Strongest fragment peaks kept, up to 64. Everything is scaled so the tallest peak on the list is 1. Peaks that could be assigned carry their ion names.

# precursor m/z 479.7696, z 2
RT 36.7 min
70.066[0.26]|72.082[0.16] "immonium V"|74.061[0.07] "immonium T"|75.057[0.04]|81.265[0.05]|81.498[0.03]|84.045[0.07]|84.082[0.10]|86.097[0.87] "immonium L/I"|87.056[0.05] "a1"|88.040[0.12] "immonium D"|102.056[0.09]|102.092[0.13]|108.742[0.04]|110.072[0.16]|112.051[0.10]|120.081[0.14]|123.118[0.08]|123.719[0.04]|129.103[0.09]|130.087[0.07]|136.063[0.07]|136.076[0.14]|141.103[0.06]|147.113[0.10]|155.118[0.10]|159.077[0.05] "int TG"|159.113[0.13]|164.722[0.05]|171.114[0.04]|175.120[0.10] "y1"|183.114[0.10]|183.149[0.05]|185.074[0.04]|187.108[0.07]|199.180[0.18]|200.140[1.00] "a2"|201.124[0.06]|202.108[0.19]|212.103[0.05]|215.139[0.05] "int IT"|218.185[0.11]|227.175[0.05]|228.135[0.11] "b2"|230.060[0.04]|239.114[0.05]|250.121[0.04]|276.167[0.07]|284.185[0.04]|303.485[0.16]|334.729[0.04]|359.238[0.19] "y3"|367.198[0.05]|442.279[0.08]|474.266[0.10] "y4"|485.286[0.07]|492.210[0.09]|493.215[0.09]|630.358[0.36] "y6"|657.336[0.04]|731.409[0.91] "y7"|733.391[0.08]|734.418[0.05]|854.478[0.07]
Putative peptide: NITGVDIAR
Posterior probability: 0.95
Runners-up: none
Modifications: none; Molecular formula: C40H71N13O14; Calculated mass: 957.5243 Da; Error: +0.3 ppm; Intensity explained: 50%; Backbone bonds with an ion: 5 of 8; From protein: Flotillin-1 (Flo1, O61491); Protein positions: 413-421; Organism: Drosophila melanogaster

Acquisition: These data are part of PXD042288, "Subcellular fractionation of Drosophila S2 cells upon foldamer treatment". Organism: Drosophila melanogaster. Recorded for this sample: material: cultured cells; medium: Schneider's Drosophila medium; time: 48 h. Proteins were subjected to digestion with trypsin. Instrument = Q Exactive HF; fragmentation = HCD.